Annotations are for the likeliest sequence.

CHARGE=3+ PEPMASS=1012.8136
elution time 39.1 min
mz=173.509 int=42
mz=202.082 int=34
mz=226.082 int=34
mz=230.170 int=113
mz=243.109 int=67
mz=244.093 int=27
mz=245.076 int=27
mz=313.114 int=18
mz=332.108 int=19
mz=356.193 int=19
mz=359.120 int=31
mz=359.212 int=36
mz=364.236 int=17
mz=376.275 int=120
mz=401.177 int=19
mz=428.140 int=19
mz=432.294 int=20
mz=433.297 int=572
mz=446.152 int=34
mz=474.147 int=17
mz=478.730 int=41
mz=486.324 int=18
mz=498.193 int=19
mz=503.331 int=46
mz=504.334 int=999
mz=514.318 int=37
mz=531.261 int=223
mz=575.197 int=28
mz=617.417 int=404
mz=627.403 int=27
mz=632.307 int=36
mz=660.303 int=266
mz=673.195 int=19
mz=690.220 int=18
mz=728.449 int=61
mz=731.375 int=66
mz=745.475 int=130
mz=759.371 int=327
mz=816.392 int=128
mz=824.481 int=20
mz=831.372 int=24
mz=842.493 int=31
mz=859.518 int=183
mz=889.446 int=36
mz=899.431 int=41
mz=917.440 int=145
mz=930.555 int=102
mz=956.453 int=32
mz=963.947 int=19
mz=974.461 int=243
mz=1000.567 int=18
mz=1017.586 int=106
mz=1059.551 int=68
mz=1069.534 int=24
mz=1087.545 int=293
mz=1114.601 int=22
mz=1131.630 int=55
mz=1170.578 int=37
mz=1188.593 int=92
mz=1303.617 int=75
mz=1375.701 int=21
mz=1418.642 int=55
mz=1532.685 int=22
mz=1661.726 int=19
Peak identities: y1 at 376.275; y2 at 433.297; y3 at 504.334; y4 at 617.417; y5 at 745.475; y6 at 859.518; y7 at 930.555; y8 at 1017.586; y9 at 1131.630; y11 at 1375.701; b1 at 359.212; b3 at 531.261; b4 at 660.303; b5 at 759.371; b6 at 816.392; b7 at 917.440; b8 at 974.461; b9 at 1087.545; b10 at 1188.593; b11 at 1303.617; b12 at 1418.642; b13 at 1532.685; b14 at 1661.726; y3-H2O at 486.324; y5-NH3 at 728.449; y6-NH3 at 842.493; y8-NH3 at 1000.567; y9-NH3 at 1114.601; b7-H2O at 899.431; b8-H2O at 956.453; b9-H2O at 1069.534; b10-H2O at 1170.578; a4 at 632.307; a5 at 731.375; a7 at 889.446; a9 at 1059.551; internal-NS at 202.082; internal-NE-H2O at 226.082; internal-NQ at 243.109; internal-NE at 244.093; internal-DE at 245.076; internal-TDD at 332.108; internal-NQI at 356.193; internal-DNE at 359.120; internal-SANQ at 401.177; internal-TDDN at 446.152; internal-DDNE at 474.147; intact tag at 230.170
Sequence: [TMT6plex]-EGDEVGTGITDDNEDENSANQIAGK[TMT6plex] (99%)
Modified residues: a TMT 6/10/11-plex tag on the N-terminus and a TMT 6/10/11-plex tag on K25 | Monoisotopic mass: 3035.4209 Da | Explained intensity: 93% | Bond coverage: 22 of 24 | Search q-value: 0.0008 | Source protein: Integrator complex subunit 14 (INTS14, Q96SY0)

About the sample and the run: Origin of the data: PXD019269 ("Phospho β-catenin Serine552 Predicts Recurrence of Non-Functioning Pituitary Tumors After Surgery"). Origin (species): Homo sapiens. Recorded for this sample: material: pituitary tumour tissue; clinical group: non-functioning pituitary tumour; extract: TiO2 phosphopeptide enrichment; tmt channels: non-invasive/non-recurrent (126), invasive (127, 129), recurrent (130); fraction: bRPLC fraction 2. Proteins were subjected to digestion with trypsin. Acquired on LTQ Orbitrap with HCD.